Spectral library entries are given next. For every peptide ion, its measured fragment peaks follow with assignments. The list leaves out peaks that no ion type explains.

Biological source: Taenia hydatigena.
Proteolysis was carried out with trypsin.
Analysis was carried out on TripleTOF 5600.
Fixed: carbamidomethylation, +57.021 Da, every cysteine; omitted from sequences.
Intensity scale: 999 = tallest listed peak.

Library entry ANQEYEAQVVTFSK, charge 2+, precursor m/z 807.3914
BEGIN PEAKS
136.076:100 immonium Y
169.061:52 b2-NH3
186.087:116 b2
200.104:82 int. AQ
216.132:76 y2-H2O
234.146:330 y2
240.097:68 int. QE-H2O
243.110:113 int. NQ
258.108:189 int. QE
265.119:74 int. EY-CO
293.113:188 int. EY
297.119:192 b3-NH3
299.172:102 int. AQV
311.135:103 int. EAQ-H2O
314.147:200 b3
329.145:87 int. EAQ
364.150:75 int. YEA
372.151:67 int. NQE
381.214:312 y3
421.171:73 int. QEY
426.162:179 b4-NH3
428.216:72 int. EAQV
443.187:233 b4
482.261:720 y4
492.208:73 int. YEAQ
581.327:491 y5
589.225:71 b5-NH3
606.254:75 b5
680.399:268 y6
718.264:63 b6-NH3
735.294:50 b6
789.309:50 b7-NH3
879.492:621 y8
990.519:64 y9-H2O
1008.533:704 y9
1033.454:76 b9
1171.589:999 y10
1282.638:59 y11-H2O
1300.630:410 y11
1410.688:179 y12-H2O
1411.655:50 y12-NH3
1428.711:54 y12
1613.771:148 precursor
END PEAKS
Posterior probability: 99%

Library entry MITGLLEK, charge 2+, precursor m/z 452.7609
BEGIN PEAKS
147.115:13 y1
217.139:491 a2
243.135:13 int. LE
245.134:134 b2
254.152:14 int. ITG-H2O
258.146:47 y2-H2O
272.163:98 int. ITG
276.155:45 y2
284.195:11 int. GLL
346.180:25 b3
385.245:35 int. ITGL
389.242:63 y3
502.324:22 y4
559.344:107 y5
642.373:18 y6-H2O
660.392:999 y6
755.465:28 y7-H2O
773.476:225 y7
904.520:242 precursor
END PEAKS
Posterior probability: 99%